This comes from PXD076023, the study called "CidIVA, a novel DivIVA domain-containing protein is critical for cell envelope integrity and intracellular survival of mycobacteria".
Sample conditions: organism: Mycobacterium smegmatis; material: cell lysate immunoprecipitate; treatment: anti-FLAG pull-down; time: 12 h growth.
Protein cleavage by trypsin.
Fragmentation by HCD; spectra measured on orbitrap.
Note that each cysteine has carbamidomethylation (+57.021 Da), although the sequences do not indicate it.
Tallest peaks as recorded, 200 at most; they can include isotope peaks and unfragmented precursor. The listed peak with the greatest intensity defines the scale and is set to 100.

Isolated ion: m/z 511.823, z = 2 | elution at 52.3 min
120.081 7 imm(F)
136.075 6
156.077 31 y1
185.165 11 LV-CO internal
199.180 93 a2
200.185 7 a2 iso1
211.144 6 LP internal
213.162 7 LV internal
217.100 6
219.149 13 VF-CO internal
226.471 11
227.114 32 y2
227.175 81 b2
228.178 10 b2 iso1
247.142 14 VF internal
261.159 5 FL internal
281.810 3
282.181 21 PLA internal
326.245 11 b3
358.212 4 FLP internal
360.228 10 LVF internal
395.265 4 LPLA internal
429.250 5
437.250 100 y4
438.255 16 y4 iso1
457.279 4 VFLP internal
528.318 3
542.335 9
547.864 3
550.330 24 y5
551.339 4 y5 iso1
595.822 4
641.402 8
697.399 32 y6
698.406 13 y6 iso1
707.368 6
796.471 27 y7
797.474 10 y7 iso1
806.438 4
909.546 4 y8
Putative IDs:
1) LLVFLPLAH: 99%
Mods: none
Calculated monoisotopic mass: 1021.6324 Da
Matched intensity: 90%
Neutral mass: 1021.631 Da
Residues whose order the peaks leave open: P6-L7